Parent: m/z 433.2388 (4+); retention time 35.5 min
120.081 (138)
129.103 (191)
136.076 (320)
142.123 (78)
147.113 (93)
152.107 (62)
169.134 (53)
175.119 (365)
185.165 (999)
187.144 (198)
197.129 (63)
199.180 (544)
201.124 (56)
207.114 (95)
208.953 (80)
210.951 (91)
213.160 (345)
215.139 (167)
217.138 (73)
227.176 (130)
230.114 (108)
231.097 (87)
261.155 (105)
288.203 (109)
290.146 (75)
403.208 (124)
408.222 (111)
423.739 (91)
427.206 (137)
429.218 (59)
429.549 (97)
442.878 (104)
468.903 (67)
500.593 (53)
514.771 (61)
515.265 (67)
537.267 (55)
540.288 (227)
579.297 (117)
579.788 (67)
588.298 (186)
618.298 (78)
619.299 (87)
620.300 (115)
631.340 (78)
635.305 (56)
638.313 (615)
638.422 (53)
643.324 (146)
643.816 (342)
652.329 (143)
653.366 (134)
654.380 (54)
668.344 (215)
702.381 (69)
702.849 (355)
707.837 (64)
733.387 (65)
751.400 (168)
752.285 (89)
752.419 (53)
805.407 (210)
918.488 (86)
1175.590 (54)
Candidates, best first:
1. LVLTQEQLHQLHDR (prob. 99%)
PTMs: none
Monoisotopic mass: 1728.9271 Da
Precursor mass error: -0.6 ppm
Intensity explained: 51%
Cleavages seen: 11 of 13
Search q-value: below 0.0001
Protein's organism: Bos taurus
Neutral mass: 1728.926 Da
Order taken from the database: L1-V2, E6-Q7
Ions assigned:
y1 175.119
a2 185.165
LT-CO internal 187.144
LT-H2O internal 197.129
b2 213.160
LT internal 215.139
TQ internal 230.114
y2 290.146
y6(2+) 403.208
y3 427.206
y11(3+) 468.903
y8-H2O(2+) 514.771
y8-NH3(2+) 515.265
y4 540.288
y9-H2O(2+) 579.297
y9-NH3(2+) 579.788
y9(2+) 588.298
y10-H2O(2+) 643.324
y10-NH3(2+) 643.816
y10(2+) 652.329
y5 668.344
y11(2+) 702.849
y6 805.407
y7 918.488
y9 1175.590

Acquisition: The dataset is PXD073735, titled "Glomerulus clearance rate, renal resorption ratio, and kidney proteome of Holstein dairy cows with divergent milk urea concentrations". The specimen is from Bos taurus. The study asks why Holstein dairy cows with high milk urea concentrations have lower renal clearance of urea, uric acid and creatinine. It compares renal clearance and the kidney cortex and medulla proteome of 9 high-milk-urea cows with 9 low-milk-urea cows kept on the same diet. Conditions of this sample: strain: German Holstein; material: kidney cortex and medulla; medium: total mixed ration, 15% crude protein. Proteins were digested with trypsin. Data were collected on Q Exactive HF.